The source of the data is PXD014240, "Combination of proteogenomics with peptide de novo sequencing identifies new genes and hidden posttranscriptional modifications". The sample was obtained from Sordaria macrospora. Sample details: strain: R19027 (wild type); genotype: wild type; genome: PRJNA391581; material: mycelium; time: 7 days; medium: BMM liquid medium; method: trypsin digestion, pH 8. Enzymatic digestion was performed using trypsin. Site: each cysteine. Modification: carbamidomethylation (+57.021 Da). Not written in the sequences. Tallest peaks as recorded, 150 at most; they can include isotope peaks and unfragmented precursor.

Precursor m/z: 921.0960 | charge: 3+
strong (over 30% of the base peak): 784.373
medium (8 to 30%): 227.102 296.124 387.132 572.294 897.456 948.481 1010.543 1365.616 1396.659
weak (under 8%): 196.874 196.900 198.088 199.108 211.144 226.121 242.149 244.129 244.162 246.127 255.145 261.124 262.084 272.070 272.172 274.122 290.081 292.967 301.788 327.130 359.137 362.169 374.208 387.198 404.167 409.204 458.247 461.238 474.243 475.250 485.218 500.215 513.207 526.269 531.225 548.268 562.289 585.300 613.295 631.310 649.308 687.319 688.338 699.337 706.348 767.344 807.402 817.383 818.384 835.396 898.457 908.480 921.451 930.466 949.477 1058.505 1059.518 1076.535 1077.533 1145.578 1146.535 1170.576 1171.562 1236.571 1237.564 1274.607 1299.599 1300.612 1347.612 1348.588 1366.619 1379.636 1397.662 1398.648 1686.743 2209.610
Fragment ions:
272.172 y2 +PR
458.247 y3 +W
572.294 y4 +N
687.319 y5 +D
784.373 y6 +P
897.456 y7 +L
1010.543 y8 +L
1170.576 y9 +C
1299.599 y10 +E
1396.659 y11 +P
199.108 b2 +TP
362.169 b3 +Y
475.250 b4 +L
562.289 b5 +S
835.396 b7 +SW
948.481 b8 +L
1076.535 b9 +Q
1236.571 b10 +C
1365.616 b11 +E
255.145 y2-NH3
767.344 y6-NH3
1379.636 y11-NH3
631.310 b6-H2O
817.383 b7-H2O
930.466 b8-H2O
1059.518 b9-NH3
1347.612 b11-H2O
1348.588 b11-NH3
807.402 a7
211.144 int LP
227.102 int EP
242.149 int LQ
246.127 int CL-CO
261.124 int PY
262.084 int CE-CO
272.070 int CE-H2O
274.122 int CL
290.081 int CE
327.130 int PDN
374.208 int PYL
387.132 int CEP
461.238 int PYLS
500.215 int PECL
513.207 int PDNW
531.225 int LQCE
548.268 int PYLSS
818.384 b7-H2O iso1
898.457 y7 iso1
949.477 b8 iso1
1077.533 b9 iso1
1237.564 b10 iso1
1300.612 y10 iso1
1366.619 b11 iso1
1397.662 y11 iso1
Matches:
#1 TPYLSSWLQCEPECLLPDNWPR (0.99)
Calculated mass: 2760.2676 Da
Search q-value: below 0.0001
Source protein: Glutaminase GtaA (SMACR_06286, A0A8S8ZZ04)
Location: 39-60
Stretches of unproven order: T1-P2, S6-W7, P21-R22